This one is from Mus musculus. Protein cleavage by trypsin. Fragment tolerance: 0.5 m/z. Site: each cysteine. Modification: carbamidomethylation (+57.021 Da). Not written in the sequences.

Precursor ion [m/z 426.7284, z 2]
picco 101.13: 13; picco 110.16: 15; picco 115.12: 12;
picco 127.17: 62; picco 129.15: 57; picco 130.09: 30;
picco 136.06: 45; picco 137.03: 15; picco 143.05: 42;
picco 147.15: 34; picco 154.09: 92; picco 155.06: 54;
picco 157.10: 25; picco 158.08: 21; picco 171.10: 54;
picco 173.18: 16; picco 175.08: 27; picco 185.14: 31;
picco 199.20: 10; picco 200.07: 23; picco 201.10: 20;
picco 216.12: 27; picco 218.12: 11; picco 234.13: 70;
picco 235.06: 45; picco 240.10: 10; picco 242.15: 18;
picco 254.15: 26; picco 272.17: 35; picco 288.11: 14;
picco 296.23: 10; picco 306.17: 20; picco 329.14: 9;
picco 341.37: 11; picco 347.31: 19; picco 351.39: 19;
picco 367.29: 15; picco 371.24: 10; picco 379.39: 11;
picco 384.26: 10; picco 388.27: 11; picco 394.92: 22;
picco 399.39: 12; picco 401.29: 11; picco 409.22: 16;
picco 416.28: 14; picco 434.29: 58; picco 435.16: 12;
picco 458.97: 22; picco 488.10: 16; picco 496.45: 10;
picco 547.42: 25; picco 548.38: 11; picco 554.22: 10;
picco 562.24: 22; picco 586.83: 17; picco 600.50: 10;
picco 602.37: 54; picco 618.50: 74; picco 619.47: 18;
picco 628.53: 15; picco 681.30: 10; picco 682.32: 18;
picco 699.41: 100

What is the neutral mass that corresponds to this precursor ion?
In daltons, 851.442, from (m/z − 1.00728) × 2.

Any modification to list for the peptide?
Yes, namely oxidation on M2.

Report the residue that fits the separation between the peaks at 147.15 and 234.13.
The step is 86.98; serine (S) has residue mass 87.03 and matches it.

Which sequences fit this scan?
SM[+15.9949]AISLSK (confidence 99%)

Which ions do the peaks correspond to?
129.15: y1-H2O, 147.15: y1, 216.12: y2-H2O, 234.13: y2, 288.11: b3-H2O, 306.17: b3, 347.31: y3, 416.28: y4-H2O, 434.29: y4, 435.16: y4+i, 547.42: y5, 548.38: y5+i, 618.50: y6, 619.47: y6+i

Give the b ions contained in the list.
b3.

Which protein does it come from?
OTU domain-containing protein 1 (Otud1, Q9CUB6), residues 438 to 445.

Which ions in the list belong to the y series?
y1, y2, y3, y4, y5 and y6.